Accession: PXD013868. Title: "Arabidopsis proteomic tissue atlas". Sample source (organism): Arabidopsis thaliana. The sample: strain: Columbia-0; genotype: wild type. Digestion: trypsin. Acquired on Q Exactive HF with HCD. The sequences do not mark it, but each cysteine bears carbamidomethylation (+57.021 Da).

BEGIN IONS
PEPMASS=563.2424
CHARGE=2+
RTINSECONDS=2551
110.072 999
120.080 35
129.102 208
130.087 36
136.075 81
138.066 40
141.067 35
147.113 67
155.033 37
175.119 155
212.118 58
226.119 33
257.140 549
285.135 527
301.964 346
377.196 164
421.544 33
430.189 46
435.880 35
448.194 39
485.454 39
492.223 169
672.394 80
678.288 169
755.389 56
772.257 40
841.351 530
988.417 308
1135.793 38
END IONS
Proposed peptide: HFYADDMAR
Reliability: 0.99
Modified residues: none
Theoretical neutral mass: 1124.4709 Da
Mass error: -0.6 ppm
Intensity explained: 76%
Bond coverage: 6 of 8
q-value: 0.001
Observed mass: 1124.470 Da
Order not shown by the fragments: A4-D5, M7-A8
Peak annotations:
110.072 imm(H)
120.080 imm(F)
136.075 imm(Y)
175.119 y_1
257.140 a_2
285.135 b_2
377.196 y_3
430.189 b_3-H2O
448.194 b_3
492.223 y_4
678.288 y_6
841.351 y_7
988.417 y_8